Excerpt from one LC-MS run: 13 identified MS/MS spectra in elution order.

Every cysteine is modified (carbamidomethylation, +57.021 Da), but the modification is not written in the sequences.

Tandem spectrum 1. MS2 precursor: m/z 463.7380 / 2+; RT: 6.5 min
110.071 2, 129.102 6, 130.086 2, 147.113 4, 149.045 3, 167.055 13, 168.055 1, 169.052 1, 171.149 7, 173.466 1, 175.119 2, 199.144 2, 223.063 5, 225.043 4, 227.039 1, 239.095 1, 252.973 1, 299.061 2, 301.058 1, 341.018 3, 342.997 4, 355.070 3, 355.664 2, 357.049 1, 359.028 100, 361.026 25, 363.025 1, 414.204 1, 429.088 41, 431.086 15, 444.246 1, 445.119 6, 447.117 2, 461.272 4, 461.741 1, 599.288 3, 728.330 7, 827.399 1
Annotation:
  175.119 y1
  599.288 y5
  728.330 y6
  827.399 y7
  414.204 y7²⁺
  199.144 b2
  355.664 y6-H2O²⁺
  171.149 a2
  110.071 Imm-H
Peptide call: VVEGTHER
Estimated confidence: high, 90%
PTMs: none | Intensity explained: 10% | Residues whose order the peaks leave open: G4-E7

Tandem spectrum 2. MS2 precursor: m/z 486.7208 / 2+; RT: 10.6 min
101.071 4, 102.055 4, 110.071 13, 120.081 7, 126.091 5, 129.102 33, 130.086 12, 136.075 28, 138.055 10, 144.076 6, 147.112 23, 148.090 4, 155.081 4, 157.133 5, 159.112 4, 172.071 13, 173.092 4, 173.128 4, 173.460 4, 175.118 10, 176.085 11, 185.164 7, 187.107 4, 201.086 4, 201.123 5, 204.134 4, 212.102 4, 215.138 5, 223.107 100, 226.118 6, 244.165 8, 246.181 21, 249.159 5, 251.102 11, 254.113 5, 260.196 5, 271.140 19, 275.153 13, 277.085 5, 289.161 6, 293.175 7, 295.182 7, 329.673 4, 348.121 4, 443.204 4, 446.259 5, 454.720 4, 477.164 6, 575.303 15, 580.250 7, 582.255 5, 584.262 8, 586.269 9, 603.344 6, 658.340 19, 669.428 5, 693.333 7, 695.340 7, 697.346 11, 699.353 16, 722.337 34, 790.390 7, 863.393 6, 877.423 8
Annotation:
  147.112 y1
  246.181 y2
  446.259 y4
  575.303 y5
  722.337 y6
  443.204 y7²⁺
  251.102 b2
  129.102 y1-H2O
  130.086 y1-NH3
  658.340 y6-CH4SO
  223.107 a2
  454.720 parent-CH4SO²⁺
  348.121 int. M[Oxidation]EA
  477.164 int. M[Oxidation]EAE
  102.055 Imm-E
  136.075 Imm-Y
Peptide call: SYM[Oxidation]EAEVK
Estimated confidence: very high, 99%
PTMs: oxidation on M3 | Intensity explained: 50% | Residues whose order the peaks leave open: A5-E6

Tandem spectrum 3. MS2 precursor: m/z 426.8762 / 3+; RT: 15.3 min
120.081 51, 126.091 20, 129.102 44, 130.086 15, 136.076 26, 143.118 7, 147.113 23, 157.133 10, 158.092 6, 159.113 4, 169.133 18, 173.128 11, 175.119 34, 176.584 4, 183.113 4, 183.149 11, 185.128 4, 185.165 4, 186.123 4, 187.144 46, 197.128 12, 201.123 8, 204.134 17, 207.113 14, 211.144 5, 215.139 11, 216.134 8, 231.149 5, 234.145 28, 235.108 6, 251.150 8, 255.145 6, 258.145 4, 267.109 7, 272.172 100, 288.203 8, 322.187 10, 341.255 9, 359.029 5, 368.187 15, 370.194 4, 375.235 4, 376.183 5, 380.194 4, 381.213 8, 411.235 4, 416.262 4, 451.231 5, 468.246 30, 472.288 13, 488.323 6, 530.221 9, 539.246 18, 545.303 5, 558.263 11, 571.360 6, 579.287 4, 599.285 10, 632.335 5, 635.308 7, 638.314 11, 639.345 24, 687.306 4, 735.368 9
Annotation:
  147.113 y1
  234.145 y2
  381.213 y3
  468.246 y4
  599.285 y5
  185.128 b2
  322.187 b3
  451.231 b4
  579.287 b5
  129.102 y1-H2O
  130.086 y1-NH3
  216.134 y2-H2O
  157.133 a2
  380.194 int. LHE
  120.081 Imm-F
Peptide call: ALHEQTMSFSK
Estimated confidence: very high, 99%
PTMs: none | Intensity explained: 30% | Residues whose order the peaks leave open: A1-L2

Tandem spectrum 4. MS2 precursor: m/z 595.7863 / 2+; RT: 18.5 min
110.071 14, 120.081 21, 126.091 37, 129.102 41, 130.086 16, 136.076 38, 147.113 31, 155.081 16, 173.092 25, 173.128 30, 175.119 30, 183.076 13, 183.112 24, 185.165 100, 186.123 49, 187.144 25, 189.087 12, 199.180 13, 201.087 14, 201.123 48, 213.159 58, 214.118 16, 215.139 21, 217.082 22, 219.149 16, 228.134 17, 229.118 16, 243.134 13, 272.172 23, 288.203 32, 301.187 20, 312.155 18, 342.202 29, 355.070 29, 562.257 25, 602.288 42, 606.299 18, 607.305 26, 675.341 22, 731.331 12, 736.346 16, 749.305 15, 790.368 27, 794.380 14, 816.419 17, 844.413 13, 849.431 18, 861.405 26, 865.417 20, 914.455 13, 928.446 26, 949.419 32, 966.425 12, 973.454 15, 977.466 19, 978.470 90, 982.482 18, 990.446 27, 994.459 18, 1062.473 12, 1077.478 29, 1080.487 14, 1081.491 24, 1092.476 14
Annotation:
  175.119 y1
  562.257 y5
  675.341 y6
  790.368 y7
  861.405 y8
  990.446 y9
  1077.478 y10
  201.123 b2
  183.112 b2-H2O
  312.155 b3-H2O
  173.128 a2
Peptide call: ISEADINDASR
Estimated confidence: very high, 99%
PTMs: none | Intensity explained: 19% | Residues whose order the peaks leave open: N7-S10

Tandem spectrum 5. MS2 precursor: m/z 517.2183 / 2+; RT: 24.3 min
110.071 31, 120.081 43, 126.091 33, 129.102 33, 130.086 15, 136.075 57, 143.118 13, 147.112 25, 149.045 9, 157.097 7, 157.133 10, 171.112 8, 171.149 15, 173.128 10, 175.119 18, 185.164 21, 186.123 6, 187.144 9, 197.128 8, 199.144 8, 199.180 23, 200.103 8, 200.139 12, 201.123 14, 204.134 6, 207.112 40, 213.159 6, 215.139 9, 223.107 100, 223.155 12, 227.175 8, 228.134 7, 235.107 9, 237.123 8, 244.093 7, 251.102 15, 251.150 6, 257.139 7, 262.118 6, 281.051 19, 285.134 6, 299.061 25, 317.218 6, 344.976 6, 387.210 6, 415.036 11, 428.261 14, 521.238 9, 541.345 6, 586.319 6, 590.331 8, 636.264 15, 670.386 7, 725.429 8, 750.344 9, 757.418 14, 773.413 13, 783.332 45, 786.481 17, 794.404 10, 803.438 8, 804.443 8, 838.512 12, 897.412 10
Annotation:
  147.112 y1
  521.238 y4
  636.264 y5
  783.332 y6
  251.102 b2
  129.102 y1-H2O
  130.086 y1-NH3
  223.107 a2
  120.081 Imm-F
  136.075 Imm-Y
Peptide call: SYFDENMK
Estimated confidence: very high, 98%
PTMs: none | Intensity explained: 36% | Residues whose order the peaks leave open: S1-Y2, E5-M7

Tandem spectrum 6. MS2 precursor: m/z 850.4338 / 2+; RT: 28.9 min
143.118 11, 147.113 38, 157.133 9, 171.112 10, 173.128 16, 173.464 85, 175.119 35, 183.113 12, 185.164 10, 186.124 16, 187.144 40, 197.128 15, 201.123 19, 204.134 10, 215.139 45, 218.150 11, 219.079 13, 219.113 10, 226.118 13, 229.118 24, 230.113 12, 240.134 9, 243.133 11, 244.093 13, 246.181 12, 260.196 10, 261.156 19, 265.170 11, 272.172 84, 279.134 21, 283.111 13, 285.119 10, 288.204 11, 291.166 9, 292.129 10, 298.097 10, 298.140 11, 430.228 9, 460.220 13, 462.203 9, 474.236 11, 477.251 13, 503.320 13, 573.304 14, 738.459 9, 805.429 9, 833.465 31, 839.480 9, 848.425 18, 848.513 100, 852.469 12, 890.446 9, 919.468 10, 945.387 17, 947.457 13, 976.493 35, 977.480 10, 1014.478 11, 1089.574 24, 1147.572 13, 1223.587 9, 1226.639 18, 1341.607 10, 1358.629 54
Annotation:
  147.113 y1
  246.181 y2
  477.251 y4
  805.429 y8
  919.468 y9
  976.493 y10
  1089.574 y11
  1226.639 y12
  474.236 b4
  460.220 y4-NH3
  573.304 y5-NH3
  185.164 a2
Peptide call: IVTCHLGNGASLCAVK
Estimated confidence: high, 85%
Could also be: ITVCHLGNGASLCAVK [very low, 15%]
Two adjacent residues could be the other way round.
PTMs: only the fixed ones | Intensity explained: 17% | Residues whose order the peaks leave open: I1-C4, G9-L12, C13-A14

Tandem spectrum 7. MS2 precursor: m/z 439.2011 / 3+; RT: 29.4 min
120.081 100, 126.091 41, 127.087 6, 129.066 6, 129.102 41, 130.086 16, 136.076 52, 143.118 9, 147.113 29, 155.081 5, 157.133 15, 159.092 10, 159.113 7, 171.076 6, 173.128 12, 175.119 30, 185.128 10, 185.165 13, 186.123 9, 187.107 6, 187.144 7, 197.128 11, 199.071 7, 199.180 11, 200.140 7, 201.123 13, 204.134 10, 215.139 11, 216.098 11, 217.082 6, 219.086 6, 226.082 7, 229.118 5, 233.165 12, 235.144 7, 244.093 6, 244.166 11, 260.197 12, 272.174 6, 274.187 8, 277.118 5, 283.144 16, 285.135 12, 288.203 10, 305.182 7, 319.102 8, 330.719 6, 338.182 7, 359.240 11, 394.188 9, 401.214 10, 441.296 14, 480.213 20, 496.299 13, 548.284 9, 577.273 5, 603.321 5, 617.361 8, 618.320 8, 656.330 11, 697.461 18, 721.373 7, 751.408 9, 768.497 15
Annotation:
  175.119 y1
  288.203 y2
  359.240 y3
  496.299 y4
  656.330 y5
  394.188 y6²⁺
  480.213 y8²⁺
  244.093 b2
  226.082 b2-H2O
  216.098 a2
Peptide call: NELGDMCHALR
Estimated confidence: very high, 99%
PTMs: only the fixed ones | Intensity explained: 15% | Residues whose order the peaks leave open: N1-E2, G4-D5

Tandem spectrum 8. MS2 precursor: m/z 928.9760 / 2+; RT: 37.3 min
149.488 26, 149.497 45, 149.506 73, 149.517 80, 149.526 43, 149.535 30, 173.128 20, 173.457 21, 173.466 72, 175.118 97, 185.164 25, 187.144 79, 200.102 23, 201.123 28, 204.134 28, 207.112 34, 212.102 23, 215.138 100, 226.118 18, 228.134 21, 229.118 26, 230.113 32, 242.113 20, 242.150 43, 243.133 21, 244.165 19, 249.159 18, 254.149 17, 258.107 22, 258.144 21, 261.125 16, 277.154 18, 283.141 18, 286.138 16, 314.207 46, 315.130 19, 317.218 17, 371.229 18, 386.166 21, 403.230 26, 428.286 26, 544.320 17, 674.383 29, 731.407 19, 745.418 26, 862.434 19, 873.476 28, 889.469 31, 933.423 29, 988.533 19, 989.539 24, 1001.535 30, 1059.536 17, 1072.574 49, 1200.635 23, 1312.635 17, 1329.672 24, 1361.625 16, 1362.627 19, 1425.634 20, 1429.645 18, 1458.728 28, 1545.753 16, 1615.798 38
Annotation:
  175.118 y1
  403.230 y3
  674.383 y6
  745.418 y7
  873.476 y8
  1001.535 y9
  1072.574 y10
  1200.635 y11
  1329.672 y12
  1615.798 y15
  242.150 b2
  1312.635 y12-NH3
  212.102 int. ASA-H2O
  230.113 int. ASA
  386.166 int. QEQ
Peptide call: IQGTQEQAQQASALLDR
Estimated confidence: very high, 99%
PTMs: none | Intensity explained: 26% | Residues whose order the peaks leave open: I1-Q2, G3-Q5, S12-L14, L15-D16

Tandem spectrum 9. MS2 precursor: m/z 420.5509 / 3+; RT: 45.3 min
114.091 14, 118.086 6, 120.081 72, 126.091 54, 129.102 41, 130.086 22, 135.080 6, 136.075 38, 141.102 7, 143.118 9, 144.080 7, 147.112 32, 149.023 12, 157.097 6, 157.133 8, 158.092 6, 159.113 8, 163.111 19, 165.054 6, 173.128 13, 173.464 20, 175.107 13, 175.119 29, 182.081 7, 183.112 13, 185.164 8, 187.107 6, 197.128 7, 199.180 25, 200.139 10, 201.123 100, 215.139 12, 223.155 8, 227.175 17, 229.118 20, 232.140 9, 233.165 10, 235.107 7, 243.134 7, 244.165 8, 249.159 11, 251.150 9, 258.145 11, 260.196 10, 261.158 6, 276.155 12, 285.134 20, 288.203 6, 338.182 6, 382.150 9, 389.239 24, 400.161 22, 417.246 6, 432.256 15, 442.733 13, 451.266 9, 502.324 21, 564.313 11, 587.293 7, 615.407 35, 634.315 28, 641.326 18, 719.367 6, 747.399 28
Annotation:
  175.119 y1
  288.203 y2
  451.266 y3
  227.175 b2
  158.092 y1-NH3
  199.180 a2
  136.075 Imm-Y
Peptide call: LLDHSDQYIR
Estimated confidence: high, 90%
PTMs: none | Intensity explained: 12% | Residues whose order the peaks leave open: D3-Q7

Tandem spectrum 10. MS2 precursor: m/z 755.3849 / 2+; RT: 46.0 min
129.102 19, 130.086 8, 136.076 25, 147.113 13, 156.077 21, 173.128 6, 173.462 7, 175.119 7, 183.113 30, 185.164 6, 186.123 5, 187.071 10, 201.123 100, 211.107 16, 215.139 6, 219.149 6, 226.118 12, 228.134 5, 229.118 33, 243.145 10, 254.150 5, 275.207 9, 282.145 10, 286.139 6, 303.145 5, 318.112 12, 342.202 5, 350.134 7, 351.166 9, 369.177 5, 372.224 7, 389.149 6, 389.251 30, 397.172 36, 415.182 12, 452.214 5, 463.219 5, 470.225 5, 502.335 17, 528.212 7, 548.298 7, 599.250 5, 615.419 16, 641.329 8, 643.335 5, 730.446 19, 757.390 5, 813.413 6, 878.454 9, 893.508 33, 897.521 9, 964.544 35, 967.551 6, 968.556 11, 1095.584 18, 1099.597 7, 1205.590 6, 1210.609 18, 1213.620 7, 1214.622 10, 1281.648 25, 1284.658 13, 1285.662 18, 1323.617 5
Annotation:
  147.113 y1
  275.207 y2
  389.251 y3
  502.335 y4
  615.419 y5
  730.446 y6
  893.508 y7
  964.544 y8
  1095.584 y9
  548.298 y9²⁺
  1210.609 y10
  1281.648 y11
  641.329 y11²⁺
  229.118 b2
  415.182 b4
  129.102 y1-H2O
  130.086 y1-NH3
  372.224 y3-NH3
  211.107 b2-H2O
  282.145 b3-H2O
  397.172 b4-H2O
  528.212 b5-H2O
  599.250 b6-H2O
  201.123 a2
  187.071 int. AD
  228.134 int. IN
  243.145 int. NK
  286.139 int. VAD
  318.112 int. ADM
  342.202 int. DII
  350.134 int. AYD
  389.149 int. ADMA
  463.219 int. AYDI
  136.076 Imm-Y
Peptide call: EVADMAYDIINKK
Estimated confidence: very high, 99%
PTMs: none | Intensity explained: 70% | Residues whose order the peaks leave open: E1-V2

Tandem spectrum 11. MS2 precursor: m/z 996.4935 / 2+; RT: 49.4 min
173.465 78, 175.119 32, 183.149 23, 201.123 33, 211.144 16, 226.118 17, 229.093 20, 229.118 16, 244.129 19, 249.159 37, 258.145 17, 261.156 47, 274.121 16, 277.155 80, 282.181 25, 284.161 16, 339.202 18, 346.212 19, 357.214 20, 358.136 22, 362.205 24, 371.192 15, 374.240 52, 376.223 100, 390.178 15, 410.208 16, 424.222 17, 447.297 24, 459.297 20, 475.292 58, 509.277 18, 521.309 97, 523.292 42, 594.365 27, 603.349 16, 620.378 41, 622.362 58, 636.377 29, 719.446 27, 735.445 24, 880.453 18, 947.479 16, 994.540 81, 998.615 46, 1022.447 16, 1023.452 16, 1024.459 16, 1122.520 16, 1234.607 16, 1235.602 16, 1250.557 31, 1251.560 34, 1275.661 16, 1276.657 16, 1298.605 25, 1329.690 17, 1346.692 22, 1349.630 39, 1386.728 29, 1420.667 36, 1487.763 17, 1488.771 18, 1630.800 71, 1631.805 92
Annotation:
  362.205 y4
  603.349 y6
  947.479 y9
  1275.661 y12
  1346.692 y13
  390.178 b3
  1630.800 b14
  201.123 y2-NH3
  258.145 y3-NH3
  1329.690 y13-NH3
  1276.657 y12 isotope
  1631.805 b14 isotope
Peptide call: NFQQQASQLTDQIQSGAK
Estimated confidence: high, 90%
PTMs: none | Intensity explained: 18% | Residues whose order the peaks leave open: N1-Q3, S7-L9, T10-Q12, I13-Q14, S15-K18

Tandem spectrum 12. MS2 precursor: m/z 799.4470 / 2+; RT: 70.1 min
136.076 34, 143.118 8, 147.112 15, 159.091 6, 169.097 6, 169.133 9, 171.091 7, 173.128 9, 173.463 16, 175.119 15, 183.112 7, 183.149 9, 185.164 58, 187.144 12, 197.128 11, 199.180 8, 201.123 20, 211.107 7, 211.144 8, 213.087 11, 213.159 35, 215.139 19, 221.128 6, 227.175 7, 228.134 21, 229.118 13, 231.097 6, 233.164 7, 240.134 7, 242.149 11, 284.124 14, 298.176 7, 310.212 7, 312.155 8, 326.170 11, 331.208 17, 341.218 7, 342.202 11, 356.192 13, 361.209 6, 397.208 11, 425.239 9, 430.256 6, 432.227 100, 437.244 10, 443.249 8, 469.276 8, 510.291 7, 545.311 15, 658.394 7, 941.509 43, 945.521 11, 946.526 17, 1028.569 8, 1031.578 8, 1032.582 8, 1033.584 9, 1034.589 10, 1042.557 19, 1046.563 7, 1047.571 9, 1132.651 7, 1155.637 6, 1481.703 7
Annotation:
  147.112 y1
  432.227 y4
  545.311 y5
  658.394 y6
  941.509 y9
  1042.557 y10
  1155.637 y11
  213.159 b2
  342.202 b3
  443.249 b4
  425.239 b4-H2O
  185.164 a2
  284.124 int. PAD
  397.208 int. PADI
  510.291 int. PADIL
Peptide call: LVETLTPADILPGMK
Estimated confidence: very high, 99%
PTMs: none | Intensity explained: 42% | Residues whose order the peaks leave open: L1-V2, P7-D9, P12-M14

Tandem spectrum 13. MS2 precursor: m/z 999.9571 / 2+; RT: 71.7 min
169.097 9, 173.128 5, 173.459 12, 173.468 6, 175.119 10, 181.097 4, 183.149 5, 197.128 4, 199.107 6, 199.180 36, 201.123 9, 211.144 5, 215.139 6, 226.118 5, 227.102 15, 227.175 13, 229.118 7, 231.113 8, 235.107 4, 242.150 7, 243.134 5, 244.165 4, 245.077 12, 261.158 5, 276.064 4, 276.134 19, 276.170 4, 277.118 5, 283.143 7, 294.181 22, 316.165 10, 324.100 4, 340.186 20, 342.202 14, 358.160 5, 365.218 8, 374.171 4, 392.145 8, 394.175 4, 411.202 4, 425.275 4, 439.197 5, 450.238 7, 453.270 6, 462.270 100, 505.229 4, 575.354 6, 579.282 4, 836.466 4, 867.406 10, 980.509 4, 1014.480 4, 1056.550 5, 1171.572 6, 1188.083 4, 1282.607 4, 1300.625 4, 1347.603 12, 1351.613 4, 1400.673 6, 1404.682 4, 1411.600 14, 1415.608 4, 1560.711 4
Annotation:
  294.181 y2
  365.218 y3
  462.270 y4
  575.354 y5
  836.466 y7
  1056.550 y9
  1171.572 y10
  1400.673 y12
  1560.711 y13
  276.134 b3
  439.197 b4
  276.170 y2-H2O
  1282.607 y11-NH3
  411.202 a4
  316.165 int. PAF
Peptide call: GAFYCTQDGYNFIPAFK
Estimated confidence: very high, 99%
PTMs: only the fixed ones | Intensity explained: 36% | Residues whose order the peaks leave open: G1-F3, T6-Q7, G9-Y10, N11-F12, F16-K17

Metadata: Cecal microbial cells incubated anaerobically at 37 °C in 10-fold diluted Gifu medium with 4 g/l inulin or U-13C-inulin; proteins trypsin-digested; label-free DDA LC-MS/MS on Orbitrap Fusion. Proteolytic enzyme: trypsin. Instrument: Orbitrap Fusion; fragmentation: HCD.